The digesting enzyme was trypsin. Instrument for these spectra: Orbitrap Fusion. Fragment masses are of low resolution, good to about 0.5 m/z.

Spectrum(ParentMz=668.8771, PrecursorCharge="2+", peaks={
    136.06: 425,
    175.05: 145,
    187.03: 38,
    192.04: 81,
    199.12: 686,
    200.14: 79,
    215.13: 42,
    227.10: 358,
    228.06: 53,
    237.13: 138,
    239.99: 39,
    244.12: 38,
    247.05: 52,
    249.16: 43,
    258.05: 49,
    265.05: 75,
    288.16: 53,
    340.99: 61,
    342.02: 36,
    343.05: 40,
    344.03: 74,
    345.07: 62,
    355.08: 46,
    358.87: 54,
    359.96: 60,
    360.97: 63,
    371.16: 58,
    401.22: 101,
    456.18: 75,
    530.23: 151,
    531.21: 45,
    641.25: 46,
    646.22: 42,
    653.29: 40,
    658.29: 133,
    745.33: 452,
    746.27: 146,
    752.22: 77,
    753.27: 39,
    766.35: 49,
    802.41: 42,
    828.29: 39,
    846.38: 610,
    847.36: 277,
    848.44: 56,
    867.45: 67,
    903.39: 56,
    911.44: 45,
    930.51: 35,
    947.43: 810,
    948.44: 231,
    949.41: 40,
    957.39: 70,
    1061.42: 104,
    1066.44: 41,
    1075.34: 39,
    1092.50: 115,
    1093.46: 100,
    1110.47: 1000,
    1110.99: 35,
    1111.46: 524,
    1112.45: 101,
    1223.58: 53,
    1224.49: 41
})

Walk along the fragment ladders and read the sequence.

The 2+ precursor ion, m/z 668.8771, has neutral mass 1335.740 Da.

From the C-terminus, the y series, with water plus one proton (19.018) as its origin:
y1 175.05: +156.03 = R
y2 288.16: +113.11 = L/I
y3 401.22: +113.06 = L/I
y4 530.23: +129.01 = E
y5 658.29: +128.06 = K/Q
y6 745.33: +87.04 = S
y7 846.38: +101.05 = T
y8 947.43: +101.05 = T
y9 1110.47: +163.04 = Y
y10 1223.58: +113.11 = L/I
What remains between the final y ion and the whole peptide (MH+)? 113.17 = L/I

The peptide comes out as LLYTTSQELLR, calculated mass 1335.740 Da. The mass differences alone cannot distinguish L from I or K from Q.

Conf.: confident, 99%
Peaks accounted for:
- imm. Y, 136.06
- y1, 175.05
- a2, 199.12
- b2, 227.10
- y2, 288.16
- y3, 401.22
- y4, 530.23
- y4 M+1, 531.21
- y5-17, 641.25
- y5, 658.29
- y6, 745.33
- y6 M+1, 746.27
- y7-18, 828.29
- y7, 846.38
- y7 M+1, 847.36
- y8-17, 930.51
- y8, 947.43
- y8 M+1, 948.44
- y9-18, 1092.50
- y9, 1110.47
- y10, 1223.58
- y10 M+1, 1224.49